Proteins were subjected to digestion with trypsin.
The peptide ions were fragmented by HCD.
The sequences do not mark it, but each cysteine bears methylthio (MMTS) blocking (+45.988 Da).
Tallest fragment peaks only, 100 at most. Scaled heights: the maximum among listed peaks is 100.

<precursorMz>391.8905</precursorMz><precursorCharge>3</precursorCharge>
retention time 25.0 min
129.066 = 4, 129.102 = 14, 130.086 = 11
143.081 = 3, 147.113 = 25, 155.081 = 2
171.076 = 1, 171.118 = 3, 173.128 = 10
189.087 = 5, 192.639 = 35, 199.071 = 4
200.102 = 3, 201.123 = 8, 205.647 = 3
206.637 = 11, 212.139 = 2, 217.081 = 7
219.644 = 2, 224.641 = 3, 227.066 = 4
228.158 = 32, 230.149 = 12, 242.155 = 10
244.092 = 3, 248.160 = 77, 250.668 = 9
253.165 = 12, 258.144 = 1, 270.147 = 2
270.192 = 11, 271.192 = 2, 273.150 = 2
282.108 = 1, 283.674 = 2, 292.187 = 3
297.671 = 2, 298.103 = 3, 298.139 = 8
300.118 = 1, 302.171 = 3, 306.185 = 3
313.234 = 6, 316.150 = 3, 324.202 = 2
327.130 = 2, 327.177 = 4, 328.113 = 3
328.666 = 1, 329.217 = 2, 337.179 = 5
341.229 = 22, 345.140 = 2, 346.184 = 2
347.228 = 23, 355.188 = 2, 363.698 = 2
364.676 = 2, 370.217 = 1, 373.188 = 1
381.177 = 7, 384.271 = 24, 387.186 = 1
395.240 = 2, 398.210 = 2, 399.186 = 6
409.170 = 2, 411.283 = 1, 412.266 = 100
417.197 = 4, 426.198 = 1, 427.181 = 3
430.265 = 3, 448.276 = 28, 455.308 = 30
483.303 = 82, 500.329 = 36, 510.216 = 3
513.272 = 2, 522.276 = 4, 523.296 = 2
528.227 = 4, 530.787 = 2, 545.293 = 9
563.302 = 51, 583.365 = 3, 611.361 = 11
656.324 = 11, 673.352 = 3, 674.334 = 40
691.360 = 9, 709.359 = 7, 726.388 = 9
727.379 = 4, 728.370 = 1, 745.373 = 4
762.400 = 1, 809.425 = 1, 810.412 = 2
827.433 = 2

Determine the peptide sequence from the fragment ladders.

The precursor is at m/z 391.8905, its charge is 3+, and its neutral mass is 1172.650 Da.

y series, reading in from the C-terminus, initial value water plus a proton (19.018):
y1 147.113: +128.095 = K
y2 248.160: +101.047 = T
y3 347.228: +99.068 = V
y4 448.276: +101.048 = T
y5 563.302: +115.026 = D
y6 691.360: +128.058 = Q
y7 762.400: +71.040 = A
Final y -> MH+: 411.26 = a stretch that the mass alone does not identify

b ions read from the N-terminal end; the starting point is a proton (1.007):
b2 270.192: +269.185 = a gap that could be L/I + R
b3 341.229: +71.037 = A
b4 412.266: +71.037 = A
b5 483.303: +71.037 = A
b6 611.361: +128.058 = Q
b7 726.388: +115.027 = D
b8 827.433: +101.045 = T
Going from the last b ion to the whole peptide (MH+ minus water): 328.21 = a stretch that the mass alone does not identify

Putting the steps together: <gap 269.185>AAAQDTVTK. This is not a full sequence.

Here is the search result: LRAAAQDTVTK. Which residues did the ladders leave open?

The gap of 269.185 is LR, calculated 269.185.
Peptide mass: 1172.651 Da (calculated).

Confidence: 0.99
Matched peaks:
* 129.102 = y_1-H2O
* 130.086 = y_1-NH3
* 143.081 = int AA
* 147.113 = y_1
* 171.118 = b_3++
* 173.128 = int TV-CO
* 189.087 = int DT-CO
* 199.071 = int DT-H2O
* 200.102 = int AQ
* 201.123 = int TV
* 206.637 = b_4++
* 217.081 = int DT
* 224.641 = y_4++
* 230.149 = y_2-H2O
* 242.155 = b_5++
* 244.092 = int QD
* 248.160 = y_2
* 253.165 = b_2-NH3
* 270.192 = b_2
* 273.150 = y_5-H2O++
* 297.671 = b_6-NH3++
* 298.139 = int DTV-H2O
* 302.171 = int TVT
* 306.185 = b_6++
* 313.234 = a_3
* 316.150 = int DTV
* 324.202 = b_3-NH3
* 327.130 = int QDT-H2O
* 329.217 = y_3-H2O
* 337.179 = y_6-H2O++
* 341.229 = b_3
* 345.140 = int QDT
* 346.184 = y_6++
* 347.228 = y_3
* 355.188 = b_7-NH3++
* 363.698 = b_7++
* 370.217 = int RAAA
* 373.188 = y_7-NH3++
* 384.271 = a_4
* 395.240 = b_4-NH3
* 412.266 = b_4
* 417.197 = int DTVT
* 430.265 = y_4-H2O
* 448.276 = y_4
* 455.308 = a_5
* 483.303 = b_5
* 522.276 = y_10-NH3++
* 530.787 = y_10++
* 545.293 = y_5-H2O
* 563.302 = y_5
* 583.365 = a_6
* 611.361 = b_6
* 673.352 = y_6-H2O
* 674.334 = y_6-NH3
* 691.360 = y_6
* 709.359 = b_7-NH3
* 726.388 = b_7
* 745.373 = y_7-NH3
* 762.400 = y_7
* 809.425 = b_8-H2O
* 810.412 = b_8-NH3
* 827.433 = b_8